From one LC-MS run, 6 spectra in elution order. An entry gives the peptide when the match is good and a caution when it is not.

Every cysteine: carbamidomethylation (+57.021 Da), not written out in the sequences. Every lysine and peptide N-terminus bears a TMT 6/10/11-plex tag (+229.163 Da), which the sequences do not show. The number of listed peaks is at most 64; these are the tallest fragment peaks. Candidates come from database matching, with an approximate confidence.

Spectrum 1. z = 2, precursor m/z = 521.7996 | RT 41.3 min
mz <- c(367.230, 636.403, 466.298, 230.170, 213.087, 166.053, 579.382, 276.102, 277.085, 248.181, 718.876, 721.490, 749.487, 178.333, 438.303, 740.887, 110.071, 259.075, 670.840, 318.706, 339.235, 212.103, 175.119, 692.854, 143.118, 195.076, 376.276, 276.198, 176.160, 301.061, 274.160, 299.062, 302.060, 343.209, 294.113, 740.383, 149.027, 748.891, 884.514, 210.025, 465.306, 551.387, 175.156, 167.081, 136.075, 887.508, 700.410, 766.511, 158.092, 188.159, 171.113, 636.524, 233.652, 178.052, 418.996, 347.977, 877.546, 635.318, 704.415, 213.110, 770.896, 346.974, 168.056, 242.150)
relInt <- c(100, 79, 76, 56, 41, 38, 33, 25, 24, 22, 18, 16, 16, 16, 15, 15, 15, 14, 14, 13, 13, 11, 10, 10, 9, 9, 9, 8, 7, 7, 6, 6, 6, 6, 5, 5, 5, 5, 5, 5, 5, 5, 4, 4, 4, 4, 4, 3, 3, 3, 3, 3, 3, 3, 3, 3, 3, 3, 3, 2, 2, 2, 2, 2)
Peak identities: y1 +M(+15.99) at 166.053; y2 +Q at 294.113; b1 +H at 367.230; b2 +V at 466.298; b3 +I at 579.382; b4 +G at 636.403; b4²⁺ at 318.706; b5 +L at 749.487; b6 +Q at 877.546; y2-H2O at 276.102; y2-NH3 at 277.085; a1 at 339.235; a2 at 438.303; a3 at 551.387; a5 at 721.490; int(IG-CO) at 143.118; int(IG) at 171.113; int(LQ) at 242.150; immonium H at 110.071; tag ion at 230.170
Top hit: HVIGLQM(+15.99) 0.99
Chemical formula: C43[13C]4H80N11[15N]O12S
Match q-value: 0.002
Observed mass: 1041.585 Da

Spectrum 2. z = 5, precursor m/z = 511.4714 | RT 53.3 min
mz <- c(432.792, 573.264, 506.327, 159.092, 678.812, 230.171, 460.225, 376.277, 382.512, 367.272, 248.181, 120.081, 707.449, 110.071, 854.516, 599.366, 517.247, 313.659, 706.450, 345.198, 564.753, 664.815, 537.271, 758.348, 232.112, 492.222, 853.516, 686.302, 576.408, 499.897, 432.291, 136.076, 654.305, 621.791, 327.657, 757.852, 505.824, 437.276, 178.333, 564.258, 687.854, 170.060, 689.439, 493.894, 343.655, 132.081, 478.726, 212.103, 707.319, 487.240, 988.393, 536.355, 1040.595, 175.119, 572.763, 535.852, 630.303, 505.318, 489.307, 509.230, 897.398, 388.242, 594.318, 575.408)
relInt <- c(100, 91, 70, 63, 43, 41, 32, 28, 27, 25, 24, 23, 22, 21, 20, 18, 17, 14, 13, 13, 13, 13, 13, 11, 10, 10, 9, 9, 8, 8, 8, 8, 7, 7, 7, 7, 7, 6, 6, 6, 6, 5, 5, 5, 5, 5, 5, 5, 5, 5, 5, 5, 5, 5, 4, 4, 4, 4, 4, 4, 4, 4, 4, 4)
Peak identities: y1 +K at 376.277; y2²⁺ +K at 367.272; y3²⁺ +M at 432.792; y4²⁺ +F at 506.327; y5²⁺ +W at 599.366; b1 +N(+0.98) at 345.198; b2 +D at 460.225; b3 +G at 517.247; b4 +H at 654.305; b4²⁺ at 327.657; b6²⁺ +YR at 487.240; b8²⁺ +GD at 573.264; b8³⁺ at 382.512; b9²⁺ +P at 621.791; b10²⁺ +N at 678.812; b6-NH3²⁺ at 478.726; b8-H2O²⁺ at 564.258; b8-NH3²⁺ at 564.753; int(PN) at 212.103; int(MK) at 489.307; int(YRGD) at 492.222; immonium H at 110.071; immonium F at 120.081; immonium Y at 136.076; immonium W at 159.092; tag ion at 230.171
Top hit: N(+0.98)DGHYRGDPNWFMKK 0.99
Chemical formula: C107[13C]12H176N27[15N]3O30S
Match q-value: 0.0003
Observed mass: 2552.321 Da

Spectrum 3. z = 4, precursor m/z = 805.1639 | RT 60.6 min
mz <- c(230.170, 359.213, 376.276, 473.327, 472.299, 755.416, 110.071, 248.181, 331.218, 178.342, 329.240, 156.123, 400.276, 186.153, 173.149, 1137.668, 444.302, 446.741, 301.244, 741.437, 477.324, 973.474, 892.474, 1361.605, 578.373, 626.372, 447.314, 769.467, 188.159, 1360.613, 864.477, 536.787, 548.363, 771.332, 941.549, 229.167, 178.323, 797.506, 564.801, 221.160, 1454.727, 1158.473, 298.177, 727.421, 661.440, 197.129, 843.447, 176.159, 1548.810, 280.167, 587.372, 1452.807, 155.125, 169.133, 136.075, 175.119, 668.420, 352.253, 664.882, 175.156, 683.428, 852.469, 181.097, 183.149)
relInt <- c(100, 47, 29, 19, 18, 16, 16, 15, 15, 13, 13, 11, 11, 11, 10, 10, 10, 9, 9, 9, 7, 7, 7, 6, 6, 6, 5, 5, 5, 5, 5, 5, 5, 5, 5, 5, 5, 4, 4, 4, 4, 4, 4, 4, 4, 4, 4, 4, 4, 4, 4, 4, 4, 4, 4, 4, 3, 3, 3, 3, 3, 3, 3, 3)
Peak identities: y1 +K at 376.276; y2 +A at 447.314; y3 +T at 548.363; y8²⁺ at 564.801; b1 +V at 329.240; b7-NH3²⁺ at 664.882; b10-NH3²⁺ at 843.447; a1 at 301.244; tag ion at 230.170
Top hit: VKEMNERLEDEEEMNAELTAK and a sodium ion in place of a proton (+21.982 Da), position not fixed by the fragments 0.40
Observed mass: 3216.626 Da

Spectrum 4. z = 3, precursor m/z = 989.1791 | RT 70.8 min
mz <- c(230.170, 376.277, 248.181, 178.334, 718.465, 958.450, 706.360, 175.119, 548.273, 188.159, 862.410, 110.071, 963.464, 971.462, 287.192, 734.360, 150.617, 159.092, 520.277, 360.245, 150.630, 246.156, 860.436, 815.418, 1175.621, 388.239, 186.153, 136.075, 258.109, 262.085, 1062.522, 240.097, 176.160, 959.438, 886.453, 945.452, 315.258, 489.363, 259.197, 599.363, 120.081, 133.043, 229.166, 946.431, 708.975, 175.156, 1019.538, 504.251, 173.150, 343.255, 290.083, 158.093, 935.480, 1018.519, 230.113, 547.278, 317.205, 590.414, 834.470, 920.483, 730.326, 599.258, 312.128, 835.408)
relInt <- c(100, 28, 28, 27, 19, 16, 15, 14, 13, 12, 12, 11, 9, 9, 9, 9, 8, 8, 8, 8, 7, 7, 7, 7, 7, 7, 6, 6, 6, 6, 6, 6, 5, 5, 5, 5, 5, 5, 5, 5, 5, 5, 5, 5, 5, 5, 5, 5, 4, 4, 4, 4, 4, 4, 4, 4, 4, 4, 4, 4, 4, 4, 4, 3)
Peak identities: y1 +K at 376.277; y2 +L at 489.363; y3 +T at 590.414; y5 +GA at 718.465; b1 +G at 287.192; b2 +T at 388.239; b3 +C at 548.273; b4 +W at 734.360; b5 +Q at 862.410; b6 +T at 963.464; b7 +V at 1062.522; b8 +I at 1175.621; b6-H2O at 945.452; b6-NH3 at 946.431; a1 at 259.197; a2 at 360.245; a3 at 520.277; a4 at 706.360; int(GAT) at 230.113; immonium C(cam) at 133.043; immonium W at 159.092; tag ion at 230.170
Top hit: GTCWQTVIDGRCEININ(+0.98)GATLK 0.85; or GTCWQTVIDGRCEIN(+0.98)INGATLK 0.05
Chemical formula: C121[13C]8H211N33[15N]2O40S2
Observed mass: 2964.515 Da

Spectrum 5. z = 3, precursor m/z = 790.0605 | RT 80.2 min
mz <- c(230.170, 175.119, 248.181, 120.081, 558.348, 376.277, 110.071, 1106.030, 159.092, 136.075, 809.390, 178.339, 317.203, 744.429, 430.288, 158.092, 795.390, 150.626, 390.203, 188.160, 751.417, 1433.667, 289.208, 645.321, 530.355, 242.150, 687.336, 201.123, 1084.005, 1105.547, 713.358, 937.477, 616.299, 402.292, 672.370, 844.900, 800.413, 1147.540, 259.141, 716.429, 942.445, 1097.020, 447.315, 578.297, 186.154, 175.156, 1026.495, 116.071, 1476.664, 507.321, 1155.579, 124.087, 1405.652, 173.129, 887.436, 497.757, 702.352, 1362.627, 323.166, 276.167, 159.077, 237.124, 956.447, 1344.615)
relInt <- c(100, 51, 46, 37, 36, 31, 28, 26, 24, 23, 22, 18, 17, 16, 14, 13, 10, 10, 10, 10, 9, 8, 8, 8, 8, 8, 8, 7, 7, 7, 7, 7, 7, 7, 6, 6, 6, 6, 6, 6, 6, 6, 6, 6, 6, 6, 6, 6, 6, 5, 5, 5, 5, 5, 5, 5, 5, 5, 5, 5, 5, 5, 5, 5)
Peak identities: y1 +R at 175.119; y2 +T at 276.167; y6 at 751.417; y18²⁺ at 1026.495; b1 +S at 317.203; b2 +L at 430.288; b3 +Q at 558.348; b4 +W at 744.429; y1-NH3 at 158.092; y2-NH3 at 259.141; y8-NH3 at 942.445; y13-NH3 at 1405.652; y14-NH3 at 1476.664; a1 at 289.208; a2 at 402.292; a3 at 530.355; a4 at 716.429; immonium F at 120.081; immonium Y at 136.075; immonium W at 159.092; tag ion at 230.170
Top hit: SLQWMAGGTFTGEALQYTR and a sodium ion in place of a proton (+21.982 Da), position not fixed by the fragments 0.40
Observed mass: 2367.160 Da

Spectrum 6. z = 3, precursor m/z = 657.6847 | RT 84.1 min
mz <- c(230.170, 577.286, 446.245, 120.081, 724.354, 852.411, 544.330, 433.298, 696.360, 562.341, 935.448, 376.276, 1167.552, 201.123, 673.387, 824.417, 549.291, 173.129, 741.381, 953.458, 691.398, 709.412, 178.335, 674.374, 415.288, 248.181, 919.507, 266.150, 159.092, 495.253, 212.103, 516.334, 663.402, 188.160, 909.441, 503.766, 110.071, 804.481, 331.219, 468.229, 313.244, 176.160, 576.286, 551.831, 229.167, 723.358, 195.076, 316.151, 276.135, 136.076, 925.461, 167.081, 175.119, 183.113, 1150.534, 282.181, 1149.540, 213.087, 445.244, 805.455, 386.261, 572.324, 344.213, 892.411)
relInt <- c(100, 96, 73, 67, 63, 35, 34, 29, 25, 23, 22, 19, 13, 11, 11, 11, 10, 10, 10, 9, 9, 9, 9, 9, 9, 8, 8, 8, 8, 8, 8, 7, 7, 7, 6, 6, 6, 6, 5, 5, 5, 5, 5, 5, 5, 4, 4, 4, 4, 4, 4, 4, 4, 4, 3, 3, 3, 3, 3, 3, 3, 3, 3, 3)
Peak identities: y1 +K at 376.276; y2 +G at 433.298; y3 +E(-18.01) at 544.330; y4 +F at 691.398; y5 +L at 804.481; y6 +D at 919.507; b1 +T at 331.219; b2 +D at 446.245; b3 +M at 577.286; b4 +F at 724.354; b5 +Q at 852.411; b6 +T at 953.458; b8 +VD at 1167.552; y2-H2O at 415.288; y4-H2O at 673.387; y4-NH3 at 674.374; b6-H2O at 935.448; b8-H2O at 1149.540; b8-NH3 at 1150.534; a3 at 549.291; a4 at 696.360; a5 at 824.417; a6 at 925.461; int(TV-CO) at 173.129; int(TV-H2O) at 183.113; int(TV) at 201.123; int(FQ) at 276.135; int(TVD) at 316.151; immonium F at 120.081; tag ion at 230.170
Top hit: TDMFQTVDLFE(-18.01)GK 0.55
Observed mass: 1970.032 Da

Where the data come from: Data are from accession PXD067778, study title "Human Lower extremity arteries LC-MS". Taxonomy: Homo sapiens. The sample: material: lower extremity artery. Proteolysis: trypsin. Setup: TripleTOF 5600, HCD.